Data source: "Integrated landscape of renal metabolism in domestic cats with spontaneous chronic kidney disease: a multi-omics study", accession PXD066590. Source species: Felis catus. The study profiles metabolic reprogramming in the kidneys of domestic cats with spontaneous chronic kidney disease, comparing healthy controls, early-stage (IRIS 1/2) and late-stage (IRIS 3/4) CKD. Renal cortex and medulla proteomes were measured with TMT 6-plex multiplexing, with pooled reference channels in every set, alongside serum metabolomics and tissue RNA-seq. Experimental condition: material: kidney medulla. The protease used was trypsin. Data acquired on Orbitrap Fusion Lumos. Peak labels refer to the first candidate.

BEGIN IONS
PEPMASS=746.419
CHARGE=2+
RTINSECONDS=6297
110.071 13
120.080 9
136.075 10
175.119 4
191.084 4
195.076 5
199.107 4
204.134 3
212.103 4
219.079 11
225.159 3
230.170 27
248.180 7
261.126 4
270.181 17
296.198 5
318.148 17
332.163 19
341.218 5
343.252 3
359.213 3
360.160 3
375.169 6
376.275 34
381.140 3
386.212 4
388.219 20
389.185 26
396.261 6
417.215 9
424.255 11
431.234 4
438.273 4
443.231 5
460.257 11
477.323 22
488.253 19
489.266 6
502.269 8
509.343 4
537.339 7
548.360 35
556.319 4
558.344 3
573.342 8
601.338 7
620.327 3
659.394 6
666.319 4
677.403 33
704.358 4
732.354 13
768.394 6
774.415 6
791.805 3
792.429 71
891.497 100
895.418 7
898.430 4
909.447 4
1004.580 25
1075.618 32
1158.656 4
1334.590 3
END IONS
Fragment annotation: 191.084 = M(ox)A-CO internal; 219.079 = M(ox)A internal; 230.170 = tag ion; 261.126 = LM(ox) internal; 270.181 = b3; 318.148 = GLM(ox) internal; 332.163 = LM(ox)A internal; 376.275 = y1; 389.185 = GLM(ox)A internal; 417.215 = b4; 424.255 = b5-CH4SO; 431.234 = M(ox)AIV internal; 460.257 = a5; 477.323 = y2; 488.253 = b5; 537.339 = b6-CH4SO; 548.360 = y3; 573.342 = a6; 601.338 = b6; 659.394 = y4-H2O; 677.403 = y4; 774.415 = y5-H2O; 792.429 = y5; 891.497 = y6; 1004.580 = y7; 1075.618 = y8; 1158.656 = y9-CH4SO
Best candidate: VGLM(ox)AIVDEATK(tmt)
Confidence: 0.99
Other contenders: -
Modified residues: oxidation on M4 and a TMT 6/10/11-plex tag on K12 | Calculated mass: 1490.8217 Da | Bonds covered: 9 of 11 | Source protein: Apolipoprotein A-I (APOA1, A0ABI7YH13) | Protein positions: 300-311 | Measured neutral mass: 1490.823 Da | Residues whose order the peaks leave open: V1-L3